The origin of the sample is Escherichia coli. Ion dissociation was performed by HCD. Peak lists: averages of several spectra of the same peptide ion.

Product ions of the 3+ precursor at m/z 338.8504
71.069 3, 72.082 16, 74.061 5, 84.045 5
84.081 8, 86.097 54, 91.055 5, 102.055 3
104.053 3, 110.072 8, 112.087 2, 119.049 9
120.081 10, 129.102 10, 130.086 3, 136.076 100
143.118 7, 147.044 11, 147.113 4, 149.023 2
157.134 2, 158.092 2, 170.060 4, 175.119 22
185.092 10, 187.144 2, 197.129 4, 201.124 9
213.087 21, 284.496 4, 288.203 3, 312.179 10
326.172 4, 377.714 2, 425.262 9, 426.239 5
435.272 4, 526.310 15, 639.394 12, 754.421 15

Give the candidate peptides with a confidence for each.
  YPDLTLHR - 99%

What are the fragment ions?
175.119 → y1
312.179 → y2
425.262 → y3
526.310 → y4
639.394 → y5
754.421 → y6
377.714 → y6++
426.239 → y7++
284.496 → y7+++
158.092 → y1-NH3
185.092 → PD-CO internal
213.087 → PD internal
326.172 → PDL internal
74.061 → imm T
86.097 → imm L/I
110.072 → imm H
112.087 → imm R-NH3
136.076 → imm Y